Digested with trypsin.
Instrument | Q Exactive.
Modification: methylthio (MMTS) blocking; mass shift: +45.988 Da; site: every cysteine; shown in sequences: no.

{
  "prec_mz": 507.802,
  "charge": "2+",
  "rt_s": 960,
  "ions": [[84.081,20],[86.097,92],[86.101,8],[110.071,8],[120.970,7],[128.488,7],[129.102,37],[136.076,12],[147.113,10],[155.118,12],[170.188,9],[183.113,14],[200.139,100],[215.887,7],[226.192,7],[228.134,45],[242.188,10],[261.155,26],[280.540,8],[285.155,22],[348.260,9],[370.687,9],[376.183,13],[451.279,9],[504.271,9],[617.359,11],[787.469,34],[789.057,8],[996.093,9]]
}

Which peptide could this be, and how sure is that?
NLGIIKDNK - confident, 99%

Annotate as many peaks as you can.
* 84.081 = K-NH3 immonium
* 86.097 = L/I immonium
* 129.102 = y1-H2O
* 147.113 = y1
* 200.139 = a2
* 228.134 = b2
* 242.188 = int. IK
* 261.155 = y2
* 285.155 = b3
* 376.183 = y3
* 504.271 = y4
* 617.359 = y5
* 787.469 = y7

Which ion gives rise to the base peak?
You are looking at a2 at m/z 200.139, which corresponds to the first 2 residues (NL), charge 1+, minus CO.

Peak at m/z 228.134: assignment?
For m/z 228.134, the assignment is b2: the first 2 residues (NL), charge 1+.

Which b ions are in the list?
b2 and b3.